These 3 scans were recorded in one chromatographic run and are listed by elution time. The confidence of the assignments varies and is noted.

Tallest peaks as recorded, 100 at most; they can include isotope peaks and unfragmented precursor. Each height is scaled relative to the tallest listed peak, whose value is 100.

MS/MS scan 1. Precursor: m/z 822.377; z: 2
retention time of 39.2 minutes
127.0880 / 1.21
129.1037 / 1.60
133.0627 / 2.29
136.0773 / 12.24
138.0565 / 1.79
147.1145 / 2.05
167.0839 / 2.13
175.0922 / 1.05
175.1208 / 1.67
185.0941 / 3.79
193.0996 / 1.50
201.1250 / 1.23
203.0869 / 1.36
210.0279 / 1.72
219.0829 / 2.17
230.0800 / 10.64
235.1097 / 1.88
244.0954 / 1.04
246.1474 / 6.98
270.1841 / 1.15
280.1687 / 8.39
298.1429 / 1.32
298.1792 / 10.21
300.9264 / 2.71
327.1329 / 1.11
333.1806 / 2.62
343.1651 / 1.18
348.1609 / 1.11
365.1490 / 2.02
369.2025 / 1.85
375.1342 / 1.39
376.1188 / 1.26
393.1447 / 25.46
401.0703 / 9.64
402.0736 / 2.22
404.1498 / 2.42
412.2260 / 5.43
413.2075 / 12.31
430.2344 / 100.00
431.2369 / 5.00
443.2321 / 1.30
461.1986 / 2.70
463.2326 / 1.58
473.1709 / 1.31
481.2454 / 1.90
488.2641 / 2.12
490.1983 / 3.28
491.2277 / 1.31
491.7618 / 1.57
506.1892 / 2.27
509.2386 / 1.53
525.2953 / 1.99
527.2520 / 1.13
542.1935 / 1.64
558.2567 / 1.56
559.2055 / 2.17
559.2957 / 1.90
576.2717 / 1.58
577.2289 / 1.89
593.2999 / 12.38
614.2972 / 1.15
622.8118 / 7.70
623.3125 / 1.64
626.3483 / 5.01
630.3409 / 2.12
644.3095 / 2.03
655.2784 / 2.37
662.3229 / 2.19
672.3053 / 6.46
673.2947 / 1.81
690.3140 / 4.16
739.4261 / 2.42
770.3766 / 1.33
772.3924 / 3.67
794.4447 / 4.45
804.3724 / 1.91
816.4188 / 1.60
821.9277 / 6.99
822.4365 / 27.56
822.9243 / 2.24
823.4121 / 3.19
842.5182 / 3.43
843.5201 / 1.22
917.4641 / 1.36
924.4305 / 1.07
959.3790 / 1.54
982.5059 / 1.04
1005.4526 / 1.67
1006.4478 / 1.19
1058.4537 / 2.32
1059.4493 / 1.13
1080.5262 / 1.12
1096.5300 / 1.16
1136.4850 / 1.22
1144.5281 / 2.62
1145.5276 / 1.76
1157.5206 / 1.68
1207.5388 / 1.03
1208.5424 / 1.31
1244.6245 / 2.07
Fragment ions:
y1	175.1208
y5	488.2641
y6	559.2957
y7	630.3409
y8	816.4188
y9	917.4641
y10	1080.5262
b2	219.0829
Y immonium	136.0773
Best hit: AM(+15.99)ATGDYTWAAGGQAR as its M+1 isotope (prob. 75%)

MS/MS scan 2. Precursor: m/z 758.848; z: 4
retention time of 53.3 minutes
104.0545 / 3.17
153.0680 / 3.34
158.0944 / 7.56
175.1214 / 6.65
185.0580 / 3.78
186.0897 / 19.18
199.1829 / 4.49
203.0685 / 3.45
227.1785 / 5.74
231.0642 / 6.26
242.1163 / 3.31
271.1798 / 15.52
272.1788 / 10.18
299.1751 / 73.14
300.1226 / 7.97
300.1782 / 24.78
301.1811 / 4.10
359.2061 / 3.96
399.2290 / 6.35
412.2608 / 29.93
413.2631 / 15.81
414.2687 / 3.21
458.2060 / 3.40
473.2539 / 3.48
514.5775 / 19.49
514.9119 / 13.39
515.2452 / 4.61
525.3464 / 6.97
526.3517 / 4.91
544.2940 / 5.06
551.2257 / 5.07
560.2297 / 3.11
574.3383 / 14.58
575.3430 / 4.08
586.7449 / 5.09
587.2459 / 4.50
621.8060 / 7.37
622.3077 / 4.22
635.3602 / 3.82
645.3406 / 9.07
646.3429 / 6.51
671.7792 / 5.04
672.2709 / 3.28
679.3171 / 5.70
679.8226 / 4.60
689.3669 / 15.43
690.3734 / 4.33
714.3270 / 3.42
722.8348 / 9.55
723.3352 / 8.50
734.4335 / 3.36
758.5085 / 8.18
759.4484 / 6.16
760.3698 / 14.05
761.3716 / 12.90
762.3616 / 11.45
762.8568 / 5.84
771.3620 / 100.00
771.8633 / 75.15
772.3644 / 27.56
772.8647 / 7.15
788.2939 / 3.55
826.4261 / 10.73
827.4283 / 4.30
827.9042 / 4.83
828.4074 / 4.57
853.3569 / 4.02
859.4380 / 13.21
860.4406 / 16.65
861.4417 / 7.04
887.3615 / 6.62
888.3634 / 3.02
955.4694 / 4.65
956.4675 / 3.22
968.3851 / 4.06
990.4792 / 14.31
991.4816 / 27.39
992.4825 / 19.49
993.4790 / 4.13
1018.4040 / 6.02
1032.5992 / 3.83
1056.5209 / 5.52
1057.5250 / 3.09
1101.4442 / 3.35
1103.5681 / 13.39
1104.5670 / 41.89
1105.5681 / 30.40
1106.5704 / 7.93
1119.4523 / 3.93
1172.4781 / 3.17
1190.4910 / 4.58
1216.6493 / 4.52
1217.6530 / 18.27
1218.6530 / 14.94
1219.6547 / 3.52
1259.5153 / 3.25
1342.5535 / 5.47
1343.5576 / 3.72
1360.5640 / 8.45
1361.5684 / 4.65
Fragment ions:
y1	175.1214
y6	574.3383
y7	689.3669
y8	826.4261
y9	955.4694
y10	1056.5209
y11++	621.8060
y12++	679.3171
y13++	722.8348
y14++	771.3620
y14+++	514.5775
y15++	827.9042
b2	231.0642
b7	788.2939
b8	887.3615
b9	1018.4040
b10	1119.4523
b10++	560.2297
b11	1190.4910
y1-NH3	158.0944
y2-NH3	271.1798
y13-NH3++	714.3270
y14-H2O++	762.3616
b10-H2O	1101.4442
b10-H2O++	551.2257
b11-H2O	1172.4781
b11-H2O++	586.7449
b12-H2O	1259.5153
b13-H2O	1360.5640
a2	203.0685
internal-PSD	300.1226
internal-STIP	399.2290
M immonium	104.0545
y14+++ iso1	514.9119
y14+++ iso2	515.2452
y6 iso1	575.3430
b11-H2O++ iso1	587.2459
y11++ iso1	622.3077
y12++ iso1	679.8226
y7 iso1	690.3734
y13++ iso1	723.3352
y14-H2O++ iso1	762.8568
y14++ iso1	771.8633
y14++ iso2	772.3644
y14++ iso3	772.8647
y8 iso1	827.4283
y15++ iso1	828.4074
b8 iso1	888.3634
y9 iso1	956.4675
y10 iso1	1057.5250
b13-H2O iso1	1361.5684
Best hit: DDGSFEHVMTASTIPSDWTEHN(+0.98)GSAALR (prob. 99%)
Chemical formula: C128H190N36O48S
Matched intensity: 48%
Cleavages seen: 17 of 27

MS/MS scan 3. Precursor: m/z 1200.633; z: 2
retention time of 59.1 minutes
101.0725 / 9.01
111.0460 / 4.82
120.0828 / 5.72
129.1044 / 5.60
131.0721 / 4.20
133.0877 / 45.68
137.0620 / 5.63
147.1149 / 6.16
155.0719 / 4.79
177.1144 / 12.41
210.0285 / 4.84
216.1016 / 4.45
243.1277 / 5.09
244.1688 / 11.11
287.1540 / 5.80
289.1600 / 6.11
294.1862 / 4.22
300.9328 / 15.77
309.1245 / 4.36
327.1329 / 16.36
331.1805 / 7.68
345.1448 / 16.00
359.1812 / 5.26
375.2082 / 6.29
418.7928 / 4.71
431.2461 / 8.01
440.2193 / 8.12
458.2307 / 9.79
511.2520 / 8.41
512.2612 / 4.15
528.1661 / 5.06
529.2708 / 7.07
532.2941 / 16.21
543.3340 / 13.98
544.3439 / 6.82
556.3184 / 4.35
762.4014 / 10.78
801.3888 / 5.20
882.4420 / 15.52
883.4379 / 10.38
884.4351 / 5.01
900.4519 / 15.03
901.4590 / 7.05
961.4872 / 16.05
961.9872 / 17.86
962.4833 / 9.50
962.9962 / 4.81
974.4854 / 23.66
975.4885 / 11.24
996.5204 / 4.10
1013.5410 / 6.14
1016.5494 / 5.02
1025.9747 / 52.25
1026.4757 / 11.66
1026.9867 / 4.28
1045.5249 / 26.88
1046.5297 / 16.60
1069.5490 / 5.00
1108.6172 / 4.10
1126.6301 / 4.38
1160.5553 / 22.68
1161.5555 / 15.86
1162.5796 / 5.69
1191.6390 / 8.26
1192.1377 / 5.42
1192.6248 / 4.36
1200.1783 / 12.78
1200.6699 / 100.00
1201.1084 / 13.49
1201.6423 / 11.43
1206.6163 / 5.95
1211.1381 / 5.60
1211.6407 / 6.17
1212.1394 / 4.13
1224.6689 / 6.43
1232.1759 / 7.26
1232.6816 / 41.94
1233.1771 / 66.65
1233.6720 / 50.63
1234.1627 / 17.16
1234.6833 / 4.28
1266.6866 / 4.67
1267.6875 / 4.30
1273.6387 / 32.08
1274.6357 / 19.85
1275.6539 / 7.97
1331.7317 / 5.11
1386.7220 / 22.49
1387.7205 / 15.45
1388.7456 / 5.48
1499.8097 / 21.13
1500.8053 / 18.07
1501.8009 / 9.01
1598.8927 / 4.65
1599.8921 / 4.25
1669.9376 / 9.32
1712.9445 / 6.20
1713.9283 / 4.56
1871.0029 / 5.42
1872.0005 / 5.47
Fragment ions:
y1	147.1149
y2	294.1862
y3	431.2461
y4	532.2941
y6	762.4014
y8	974.4854
y9	1045.5249
y10	1160.5553
y11	1273.6387
y12	1386.7220
y13	1499.8097
y14	1598.8927
y15	1712.9445
y17	1871.0029
b3	345.1448
b4	458.2307
b5	529.2708
b8	801.3888
b9	900.4519
b10	1013.5410
b11	1126.6301
y1-H2O	129.1044
b3-H2O	327.1329
b4-H2O	440.2193
b5-H2O	511.2520
b9-H2O	882.4420
b10-NH3	996.5204
b11-H2O	1108.6172
parent-NH3++	1191.6390
internal-SQ	216.1016
Q immonium	101.0725
F immonium	120.0828
b9-H2O iso1	883.4379
b9-H2O iso2	884.4351
b9 iso1	901.4590
y8 iso1	975.4885
y9 iso1	1046.5297
y10 iso1	1161.5555
parent-NH3++ iso1	1192.1377
y11 iso1	1274.6357
y12 iso1	1387.7205
y13 iso1	1500.8053
y13 iso2	1501.8009
y14 iso1	1599.8921
y17 iso1	1872.0005
Best hit: ESQLAGTNVLIIDAPDMVTHFK as its M+1 isotope (prob. 99%)
Chemical formula: C106H171N27O34S
Matched intensity: 41%
Cleavages seen: 16 of 21

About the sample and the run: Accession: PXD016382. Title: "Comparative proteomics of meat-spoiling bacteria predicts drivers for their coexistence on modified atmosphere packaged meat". Recorded for this sample: material: bacterial cells; medium: meat simulation medium; time: exponential growth phase. Proteolysis was carried out with trypsin. Precursors were fragmented using HCD; instrument: Q Exactive HF-X.